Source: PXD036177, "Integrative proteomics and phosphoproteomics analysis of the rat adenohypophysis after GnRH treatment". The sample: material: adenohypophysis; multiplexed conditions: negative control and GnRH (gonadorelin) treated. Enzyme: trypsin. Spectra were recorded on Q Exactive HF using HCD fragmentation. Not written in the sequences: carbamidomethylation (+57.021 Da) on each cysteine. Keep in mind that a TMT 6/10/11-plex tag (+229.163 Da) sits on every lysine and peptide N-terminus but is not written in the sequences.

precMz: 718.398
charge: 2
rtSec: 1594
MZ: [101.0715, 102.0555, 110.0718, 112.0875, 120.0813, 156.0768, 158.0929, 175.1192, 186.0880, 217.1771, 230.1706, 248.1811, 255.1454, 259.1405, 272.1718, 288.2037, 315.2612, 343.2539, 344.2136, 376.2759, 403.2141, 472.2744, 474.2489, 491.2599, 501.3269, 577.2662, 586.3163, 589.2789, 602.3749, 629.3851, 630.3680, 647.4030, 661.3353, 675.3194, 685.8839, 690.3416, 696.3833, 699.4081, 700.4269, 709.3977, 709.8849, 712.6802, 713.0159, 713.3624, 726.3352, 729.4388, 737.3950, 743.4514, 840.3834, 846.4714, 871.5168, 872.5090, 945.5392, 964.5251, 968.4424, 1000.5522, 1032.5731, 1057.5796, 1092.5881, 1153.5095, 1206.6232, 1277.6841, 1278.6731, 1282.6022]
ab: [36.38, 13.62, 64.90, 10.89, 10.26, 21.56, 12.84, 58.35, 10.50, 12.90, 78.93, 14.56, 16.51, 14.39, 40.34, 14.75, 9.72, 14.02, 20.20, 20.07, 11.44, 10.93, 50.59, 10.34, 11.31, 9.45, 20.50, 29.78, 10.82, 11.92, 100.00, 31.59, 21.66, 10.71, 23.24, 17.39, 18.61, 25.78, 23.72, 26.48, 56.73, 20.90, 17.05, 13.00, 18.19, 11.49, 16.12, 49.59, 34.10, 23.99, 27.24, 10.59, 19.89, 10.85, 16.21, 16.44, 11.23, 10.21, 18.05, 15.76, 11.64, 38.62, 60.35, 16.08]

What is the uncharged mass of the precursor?
1434.781 Da, the result of (m/z minus 1.00728) times 2.

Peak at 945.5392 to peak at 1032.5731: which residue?
The spacing of 87.0339 matches serine (S), whose residue mass is 87.0320.

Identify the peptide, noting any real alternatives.
NQNIFVSQTR
Chance of being right: 0.99

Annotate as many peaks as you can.
175.1192 (y1) | 491.2599 (y4) | 737.3950 (y6) | 964.5251 (y8) | 1092.5881 (y9) | 344.2136 (b1) | 472.2744 (b2) | 586.3163 (b3) | 699.4081 (b4) | 846.4714 (b5) | 945.5392 (b6) | 1032.5731 (b7) | 158.0929 (y1-NH3) | 259.1405 (y2-NH3) | 474.2489 (y8-NH3 2+) | 709.3977 (prec-H2O 2+) | 709.8849 (prec-NH3 2+) | 101.0715 (immonium Q) | 112.0875 (immonium R-NH3) | 120.0813 (immonium F) | 230.1706 (tag ion)
Probably co-isolated: LTGELQEGQQNHDAMPR (3+, m/z 718.36): 272.1718 (y2) | 403.2141 (y3) | 501.3269 (b3) | 589.2789 (y5) | 630.3680 (b4) | 726.3352 (y6) | 743.4514 (b5) | 840.3834 (y7) | 871.5168 (b6) | 968.4424 (y8) | 1000.5522 (b7) | 1057.5796 (b8)